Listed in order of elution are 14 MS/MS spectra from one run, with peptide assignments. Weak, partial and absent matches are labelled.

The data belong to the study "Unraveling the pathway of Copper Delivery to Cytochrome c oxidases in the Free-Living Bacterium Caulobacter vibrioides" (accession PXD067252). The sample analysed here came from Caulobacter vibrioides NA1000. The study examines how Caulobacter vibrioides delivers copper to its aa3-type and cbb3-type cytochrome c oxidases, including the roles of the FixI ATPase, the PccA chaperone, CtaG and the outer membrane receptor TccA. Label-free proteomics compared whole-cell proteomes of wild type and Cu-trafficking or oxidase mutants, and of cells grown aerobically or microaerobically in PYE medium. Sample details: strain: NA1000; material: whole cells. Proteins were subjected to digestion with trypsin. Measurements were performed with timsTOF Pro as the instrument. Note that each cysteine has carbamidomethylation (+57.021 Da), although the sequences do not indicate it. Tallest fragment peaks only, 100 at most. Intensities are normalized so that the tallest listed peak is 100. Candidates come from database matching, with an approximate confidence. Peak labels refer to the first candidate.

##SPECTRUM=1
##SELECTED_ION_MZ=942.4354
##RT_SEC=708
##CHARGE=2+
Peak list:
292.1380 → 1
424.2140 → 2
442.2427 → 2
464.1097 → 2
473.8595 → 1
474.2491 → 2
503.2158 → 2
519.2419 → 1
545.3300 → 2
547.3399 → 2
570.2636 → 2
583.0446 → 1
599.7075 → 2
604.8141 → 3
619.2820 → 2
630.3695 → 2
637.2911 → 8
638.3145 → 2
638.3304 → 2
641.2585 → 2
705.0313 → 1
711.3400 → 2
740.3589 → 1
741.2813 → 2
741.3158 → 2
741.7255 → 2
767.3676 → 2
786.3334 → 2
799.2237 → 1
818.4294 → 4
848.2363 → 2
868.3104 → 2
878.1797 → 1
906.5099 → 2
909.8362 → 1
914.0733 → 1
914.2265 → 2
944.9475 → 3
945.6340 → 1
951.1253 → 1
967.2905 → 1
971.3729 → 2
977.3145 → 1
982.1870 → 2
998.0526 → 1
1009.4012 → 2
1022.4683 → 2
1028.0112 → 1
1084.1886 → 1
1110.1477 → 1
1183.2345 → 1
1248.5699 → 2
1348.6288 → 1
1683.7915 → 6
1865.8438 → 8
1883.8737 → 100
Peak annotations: b6-H2O+ at 619.2820 | b6+ at 637.2911 | y8+ at 1022.4683 | y11+ at 1348.6288 | y14+ at 1683.7915 | precursor+ at 1883.8737
Proposed sequence: AEPTHTPQQQPNDQHR, 90%

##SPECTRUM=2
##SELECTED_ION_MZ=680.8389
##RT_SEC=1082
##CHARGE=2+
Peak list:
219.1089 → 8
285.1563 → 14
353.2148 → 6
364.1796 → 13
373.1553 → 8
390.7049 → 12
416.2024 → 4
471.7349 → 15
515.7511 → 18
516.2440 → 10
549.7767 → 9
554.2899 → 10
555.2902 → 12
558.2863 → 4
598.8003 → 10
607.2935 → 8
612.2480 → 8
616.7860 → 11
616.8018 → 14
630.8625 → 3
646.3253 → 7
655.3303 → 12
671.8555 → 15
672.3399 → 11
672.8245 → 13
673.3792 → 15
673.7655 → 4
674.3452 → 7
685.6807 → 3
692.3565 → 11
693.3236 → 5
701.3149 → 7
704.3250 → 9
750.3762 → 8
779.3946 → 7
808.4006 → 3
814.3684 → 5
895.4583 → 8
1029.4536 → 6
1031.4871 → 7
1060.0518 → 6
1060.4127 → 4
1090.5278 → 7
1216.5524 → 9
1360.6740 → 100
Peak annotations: b2+ at 219.1089 | y7++ at 471.7349 | y4+ at 555.2902 | precursor-NH3++ at 672.3399 | y5-H2O+ at 674.3452 | y5+ at 692.3565 | y6+ at 779.3946 | precursor+ at 1360.6740
Proposed sequence: AFISYSHHDRK, 90%

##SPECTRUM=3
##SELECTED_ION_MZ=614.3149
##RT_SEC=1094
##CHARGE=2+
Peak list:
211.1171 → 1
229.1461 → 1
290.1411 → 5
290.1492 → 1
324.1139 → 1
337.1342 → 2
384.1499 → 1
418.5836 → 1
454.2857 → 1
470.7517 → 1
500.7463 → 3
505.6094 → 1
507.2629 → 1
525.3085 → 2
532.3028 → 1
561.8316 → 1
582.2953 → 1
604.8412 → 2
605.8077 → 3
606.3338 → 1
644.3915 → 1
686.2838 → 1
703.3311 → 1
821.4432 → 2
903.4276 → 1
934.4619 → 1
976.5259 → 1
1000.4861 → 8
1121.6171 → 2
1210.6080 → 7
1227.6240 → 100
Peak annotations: b2-NH3+ at 211.1171 | y2+ at 290.1492 | y8++ at 500.7463 | b5+ at 525.3085 | precursor-NH3++ at 605.8077 | y5-NH3+ at 686.2838 | y7+ at 903.4276 | y8+ at 1000.4861 | precursor+ at 1227.6240
Proposed sequence: ARPLSFHEDR, 90%

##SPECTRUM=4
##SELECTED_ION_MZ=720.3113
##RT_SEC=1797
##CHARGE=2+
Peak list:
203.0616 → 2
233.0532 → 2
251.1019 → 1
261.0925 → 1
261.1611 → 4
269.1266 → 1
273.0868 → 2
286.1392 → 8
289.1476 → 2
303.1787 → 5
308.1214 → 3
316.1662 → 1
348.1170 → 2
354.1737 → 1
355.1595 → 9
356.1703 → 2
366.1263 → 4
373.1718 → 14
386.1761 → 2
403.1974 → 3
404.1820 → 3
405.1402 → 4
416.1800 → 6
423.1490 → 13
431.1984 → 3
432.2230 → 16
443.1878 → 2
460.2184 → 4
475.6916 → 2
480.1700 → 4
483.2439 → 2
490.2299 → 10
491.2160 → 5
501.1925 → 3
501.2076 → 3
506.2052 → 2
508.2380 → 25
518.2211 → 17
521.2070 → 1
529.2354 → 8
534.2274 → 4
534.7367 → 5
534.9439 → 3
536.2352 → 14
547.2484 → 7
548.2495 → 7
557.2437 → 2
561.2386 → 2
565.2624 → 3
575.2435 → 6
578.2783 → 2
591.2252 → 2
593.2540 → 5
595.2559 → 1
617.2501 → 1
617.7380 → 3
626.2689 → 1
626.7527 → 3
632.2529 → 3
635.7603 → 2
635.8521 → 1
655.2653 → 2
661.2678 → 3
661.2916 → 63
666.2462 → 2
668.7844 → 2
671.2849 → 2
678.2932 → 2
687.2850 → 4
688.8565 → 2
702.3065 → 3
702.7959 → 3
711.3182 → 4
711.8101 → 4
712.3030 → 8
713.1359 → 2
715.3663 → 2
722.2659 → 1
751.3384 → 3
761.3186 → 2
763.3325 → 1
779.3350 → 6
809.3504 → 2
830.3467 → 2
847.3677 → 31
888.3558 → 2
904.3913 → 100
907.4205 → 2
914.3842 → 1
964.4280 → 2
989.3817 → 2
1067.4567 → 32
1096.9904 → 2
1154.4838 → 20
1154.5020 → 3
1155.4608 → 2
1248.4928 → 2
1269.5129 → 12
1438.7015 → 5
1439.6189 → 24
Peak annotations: SY internal at 251.1019 | b3+ at 286.1392 | y3+ at 303.1787 | SYG internal at 308.1214 | b4-H2O+ at 355.1595 | b4+ at 373.1718 | DSYG internal at 423.1490 | y4+ at 432.2230 | a5+ at 508.2380 | b5-H2O+ at 518.2211 | y5-H2O+ at 529.2354 | y9++ at 534.2274 | b5+ at 536.2352 | y5+ at 547.2484 | a6+ at 565.2624 | b6-H2O+ at 575.2435 | b6+ at 593.2540 | y11-NH3++ at 626.7527 | y6+ at 661.2916 | a7+ at 751.3384 | b7-H2O+ at 761.3186 | b7+ at 779.3350 | y7-NH3+ at 830.3467 | y7+ at 847.3677 | y8+ at 904.3913 | y9+ at 1067.4567 | y10+ at 1154.4838 | b12-NH3+ at 1248.4928 | y11+ at 1269.5129 | precursor+ at 1439.6189
Proposed sequence: GLDSYGWNDEGAR, 99%

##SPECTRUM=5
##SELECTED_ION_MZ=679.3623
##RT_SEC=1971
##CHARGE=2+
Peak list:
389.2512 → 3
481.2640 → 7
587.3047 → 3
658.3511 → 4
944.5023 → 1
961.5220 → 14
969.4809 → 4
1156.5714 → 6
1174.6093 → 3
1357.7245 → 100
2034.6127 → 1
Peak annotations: y3+ at 389.2512 | y8++ at 481.2640 | y10++ at 587.3047 | y6+ at 658.3511 | y8-NH3+ at 944.5023 | y8+ at 961.5220 | b9+ at 969.4809 | y10-NH3+ at 1156.5714 | precursor+ at 1357.7245
Proposed sequence: AIPDFRPGDTLR, 90%

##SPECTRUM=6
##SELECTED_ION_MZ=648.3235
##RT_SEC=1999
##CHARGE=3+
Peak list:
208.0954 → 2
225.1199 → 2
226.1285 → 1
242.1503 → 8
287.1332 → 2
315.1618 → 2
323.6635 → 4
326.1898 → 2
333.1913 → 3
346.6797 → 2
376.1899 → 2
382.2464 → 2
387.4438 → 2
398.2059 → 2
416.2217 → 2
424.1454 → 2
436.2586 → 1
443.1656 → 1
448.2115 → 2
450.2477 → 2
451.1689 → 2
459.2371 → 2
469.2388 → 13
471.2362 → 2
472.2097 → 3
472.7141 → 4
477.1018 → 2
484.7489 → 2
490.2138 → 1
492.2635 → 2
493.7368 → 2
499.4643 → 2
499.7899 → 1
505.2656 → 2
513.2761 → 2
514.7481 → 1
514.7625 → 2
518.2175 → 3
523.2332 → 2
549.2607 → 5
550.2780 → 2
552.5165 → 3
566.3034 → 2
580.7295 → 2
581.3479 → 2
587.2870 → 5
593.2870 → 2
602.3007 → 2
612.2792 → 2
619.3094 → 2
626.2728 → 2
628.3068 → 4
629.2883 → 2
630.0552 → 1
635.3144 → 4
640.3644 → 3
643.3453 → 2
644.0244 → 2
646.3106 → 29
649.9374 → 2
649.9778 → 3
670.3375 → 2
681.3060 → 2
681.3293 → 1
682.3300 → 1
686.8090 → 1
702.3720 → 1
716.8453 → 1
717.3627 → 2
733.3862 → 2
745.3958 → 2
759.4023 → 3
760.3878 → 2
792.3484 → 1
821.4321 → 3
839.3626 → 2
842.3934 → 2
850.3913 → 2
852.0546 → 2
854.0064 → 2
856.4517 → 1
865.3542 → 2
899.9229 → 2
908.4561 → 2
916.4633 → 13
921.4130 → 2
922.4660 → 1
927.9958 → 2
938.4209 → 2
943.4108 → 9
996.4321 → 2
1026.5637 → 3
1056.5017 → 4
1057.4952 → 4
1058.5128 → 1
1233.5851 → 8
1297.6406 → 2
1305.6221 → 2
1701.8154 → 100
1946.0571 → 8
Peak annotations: b2-NH3+ at 225.1199 | b2+ at 242.1503 | y6++ at 323.6635 | y3+ at 333.1913 | FDL internal at 376.1899 | PGDK internal at 398.2059 | y4+ at 448.2115 | PGDKA internal at 469.2388 | y5+ at 549.2607 | y6-H2O+ at 628.3068 | y6-NH3+ at 629.2883 | y6+ at 646.3106 | y13++ at 716.8453 | y7+ at 759.4023 | y16-H2O++ at 842.3934 | b9+ at 922.4660 | y11+ at 1233.5851 | b12+ at 1297.6406 | y16+ at 1701.8154
Proposed sequence: LQPGDKAPDFDLPTDTGR, 99%

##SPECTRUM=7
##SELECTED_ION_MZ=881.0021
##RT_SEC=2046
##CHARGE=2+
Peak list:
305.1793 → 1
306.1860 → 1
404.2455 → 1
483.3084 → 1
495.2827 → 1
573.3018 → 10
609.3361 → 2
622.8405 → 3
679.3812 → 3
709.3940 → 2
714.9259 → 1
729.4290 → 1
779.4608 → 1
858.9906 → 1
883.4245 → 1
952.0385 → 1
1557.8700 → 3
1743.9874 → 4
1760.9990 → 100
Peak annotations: y3+ at 305.1793 | y4+ at 404.2455 | b5+ at 483.3084 | b11++ at 573.3018 | b12++ at 622.8405 | b13++ at 679.3812 | b7+ at 709.3940 | b15+ at 1557.8700 | precursor+ at 1760.9990
Proposed sequence: GLGVRPEHGLEVIVTGK, 90%

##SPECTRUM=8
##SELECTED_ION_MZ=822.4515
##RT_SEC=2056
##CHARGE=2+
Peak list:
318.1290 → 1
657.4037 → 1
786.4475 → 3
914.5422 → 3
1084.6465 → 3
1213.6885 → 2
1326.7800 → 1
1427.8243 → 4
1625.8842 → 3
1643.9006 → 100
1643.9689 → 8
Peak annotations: b3+ at 318.1290 | y6+ at 657.4037 | y7+ at 786.4475 | y8+ at 914.5422 | y10+ at 1084.6465 | y11+ at 1213.6885 | y12+ at 1326.7800 | y13+ at 1427.8243 | precursor+ at 1643.9006
Proposed sequence: TDTLEGLKENVIVGR, 90%

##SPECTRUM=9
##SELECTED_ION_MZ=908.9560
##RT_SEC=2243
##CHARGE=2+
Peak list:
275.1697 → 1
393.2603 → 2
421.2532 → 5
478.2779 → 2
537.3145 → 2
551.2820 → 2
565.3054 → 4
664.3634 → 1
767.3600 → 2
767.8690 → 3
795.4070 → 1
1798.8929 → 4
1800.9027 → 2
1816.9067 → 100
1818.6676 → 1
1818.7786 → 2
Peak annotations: y3+ at 275.1697 | a4+ at 393.2603 | b4+ at 421.2532 | b5+ at 478.2779 | a6+ at 537.3145 | y5+ at 551.2820 | b6+ at 565.3054 | y6+ at 664.3634 | y14++ at 767.3600 | y7+ at 795.4070 | precursor+ at 1816.9067
Proposed sequence: LGIHGSPTCVMLFEGAK, 90%

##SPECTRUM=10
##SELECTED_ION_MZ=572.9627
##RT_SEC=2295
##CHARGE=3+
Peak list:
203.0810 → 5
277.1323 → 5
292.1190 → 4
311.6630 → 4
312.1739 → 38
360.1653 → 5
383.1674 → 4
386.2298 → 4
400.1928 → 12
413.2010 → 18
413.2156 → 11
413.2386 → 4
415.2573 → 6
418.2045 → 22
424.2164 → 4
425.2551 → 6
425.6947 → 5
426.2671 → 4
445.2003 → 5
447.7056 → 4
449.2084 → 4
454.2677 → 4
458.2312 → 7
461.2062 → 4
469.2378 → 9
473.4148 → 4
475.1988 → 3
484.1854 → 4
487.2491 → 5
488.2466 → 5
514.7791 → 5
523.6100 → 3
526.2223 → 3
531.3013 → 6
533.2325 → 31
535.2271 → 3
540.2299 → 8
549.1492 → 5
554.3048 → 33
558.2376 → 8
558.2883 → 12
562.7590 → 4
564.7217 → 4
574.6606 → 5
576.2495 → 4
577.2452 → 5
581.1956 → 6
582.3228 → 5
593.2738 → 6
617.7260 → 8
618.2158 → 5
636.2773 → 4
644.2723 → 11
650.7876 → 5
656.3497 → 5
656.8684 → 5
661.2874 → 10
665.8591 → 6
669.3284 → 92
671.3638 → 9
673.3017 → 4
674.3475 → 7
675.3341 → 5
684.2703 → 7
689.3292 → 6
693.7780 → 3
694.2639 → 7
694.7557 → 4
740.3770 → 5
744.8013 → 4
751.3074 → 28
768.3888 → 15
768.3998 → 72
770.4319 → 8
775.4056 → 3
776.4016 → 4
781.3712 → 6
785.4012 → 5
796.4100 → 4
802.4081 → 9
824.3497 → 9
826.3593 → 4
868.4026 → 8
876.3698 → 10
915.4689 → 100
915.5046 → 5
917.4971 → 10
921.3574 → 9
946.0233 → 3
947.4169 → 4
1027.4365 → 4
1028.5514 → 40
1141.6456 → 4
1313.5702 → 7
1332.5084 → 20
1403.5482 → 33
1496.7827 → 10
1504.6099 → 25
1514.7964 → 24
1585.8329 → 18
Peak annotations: b2+ at 203.0810 | y2+ at 312.1739 | STLL internal at 415.2573 | y3+ at 425.2551 | y7++ at 458.2312 | b5+ at 475.1988 | y8++ at 514.7791 | y4+ at 554.3048 | b6-H2O+ at 558.2376 | b6+ at 576.2495 | y11-H2O++ at 656.3497 | y5+ at 669.3284 | b7+ at 689.3292 | y6+ at 768.3998 | b8-NH3+ at 785.4012 | b8+ at 802.4081 | y7+ at 915.4689 | y8+ at 1028.5514 | y9+ at 1141.6456 | y13-H2O+ at 1496.7827 | y13+ at 1514.7964 | y14+ at 1585.8329
Proposed sequence: MAGQSTLLFVDEIHR, 99%

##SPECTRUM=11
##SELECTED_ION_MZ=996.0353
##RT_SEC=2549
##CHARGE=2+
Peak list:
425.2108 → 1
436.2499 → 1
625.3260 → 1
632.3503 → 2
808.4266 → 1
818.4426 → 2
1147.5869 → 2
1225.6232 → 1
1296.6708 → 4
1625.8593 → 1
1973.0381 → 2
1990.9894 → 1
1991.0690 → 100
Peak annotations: y4+ at 436.2499 | b5+ at 632.3503 | b12-H2O+ at 1225.6232 | b13-H2O+ at 1296.6708 | precursor+ at 1991.0690
Proposed sequence: RTFNIPAGDAVTALQAFAK, 60% or something else, 40%

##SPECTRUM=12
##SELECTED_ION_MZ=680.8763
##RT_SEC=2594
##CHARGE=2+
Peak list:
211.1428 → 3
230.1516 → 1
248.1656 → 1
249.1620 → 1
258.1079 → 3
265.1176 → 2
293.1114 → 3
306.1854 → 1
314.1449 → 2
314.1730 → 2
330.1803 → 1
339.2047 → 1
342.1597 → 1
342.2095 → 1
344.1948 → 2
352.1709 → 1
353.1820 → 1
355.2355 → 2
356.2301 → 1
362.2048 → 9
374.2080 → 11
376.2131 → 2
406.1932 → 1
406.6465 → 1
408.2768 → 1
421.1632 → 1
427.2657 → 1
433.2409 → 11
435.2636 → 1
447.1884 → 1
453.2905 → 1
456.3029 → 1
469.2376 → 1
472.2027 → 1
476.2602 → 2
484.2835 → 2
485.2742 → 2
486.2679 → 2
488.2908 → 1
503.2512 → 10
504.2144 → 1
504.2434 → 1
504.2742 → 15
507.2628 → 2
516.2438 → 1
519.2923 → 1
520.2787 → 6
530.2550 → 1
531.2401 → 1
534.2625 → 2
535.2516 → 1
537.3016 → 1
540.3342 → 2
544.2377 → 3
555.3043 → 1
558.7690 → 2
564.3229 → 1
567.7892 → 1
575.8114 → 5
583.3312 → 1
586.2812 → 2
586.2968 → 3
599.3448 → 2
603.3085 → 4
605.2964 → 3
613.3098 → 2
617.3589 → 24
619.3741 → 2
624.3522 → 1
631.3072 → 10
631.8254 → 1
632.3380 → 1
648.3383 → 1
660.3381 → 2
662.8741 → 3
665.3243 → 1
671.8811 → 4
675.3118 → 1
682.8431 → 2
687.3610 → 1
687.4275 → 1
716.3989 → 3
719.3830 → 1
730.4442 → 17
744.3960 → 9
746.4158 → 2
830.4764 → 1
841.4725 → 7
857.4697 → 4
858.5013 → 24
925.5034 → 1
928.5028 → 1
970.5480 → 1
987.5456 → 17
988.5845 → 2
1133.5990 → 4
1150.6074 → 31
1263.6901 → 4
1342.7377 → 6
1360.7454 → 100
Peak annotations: y3+ at 376.2131 | y4-H2O+ at 486.2679 | y4+ at 504.2742 | y10-NH3++ at 564.3229 | y5-H2O+ at 599.3448 | y5+ at 617.3589 | y6-NH3+ at 687.3610 | b7+ at 744.3960 | b8+ at 857.4697 | y8-NH3+ at 928.5028 | precursor+ at 1360.7454
Proposed sequence: ESAKLQSLQTKQ, 75% or something else, 25%

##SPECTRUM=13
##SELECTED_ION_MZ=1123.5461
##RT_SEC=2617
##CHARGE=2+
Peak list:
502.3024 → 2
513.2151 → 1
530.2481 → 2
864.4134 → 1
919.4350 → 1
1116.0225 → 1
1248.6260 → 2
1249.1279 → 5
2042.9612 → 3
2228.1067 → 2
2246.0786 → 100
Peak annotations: y5+ at 502.3024 | b5-NH3+ at 513.2151 | b5+ at 530.2481 | b8+ at 919.4350 | b18+ at 2042.9612 | precursor+ at 2246.0786
Proposed sequence: MNVGQIFETHLGWACANLGK, 60% or something else, 40%

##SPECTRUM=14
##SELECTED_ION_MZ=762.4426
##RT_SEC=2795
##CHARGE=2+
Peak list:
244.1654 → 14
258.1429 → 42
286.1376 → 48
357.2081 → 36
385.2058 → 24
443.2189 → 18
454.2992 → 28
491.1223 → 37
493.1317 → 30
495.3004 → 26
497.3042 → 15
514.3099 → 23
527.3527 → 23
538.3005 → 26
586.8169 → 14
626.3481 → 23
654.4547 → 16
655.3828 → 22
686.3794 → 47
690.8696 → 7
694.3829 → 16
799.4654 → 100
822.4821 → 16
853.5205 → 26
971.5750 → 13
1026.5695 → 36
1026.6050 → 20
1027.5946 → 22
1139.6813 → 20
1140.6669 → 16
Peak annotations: y2+ at 244.1654 | a3+ at 258.1429 | b3+ at 286.1376 | b4+ at 385.2058 | b7+ at 626.3481 | y8+ at 686.3794 | y9+ at 799.4654 | y12+ at 1026.6050 | y13+ at 1139.6813
Proposed sequence: ADVVIGAVLTAGAAAPK, 90%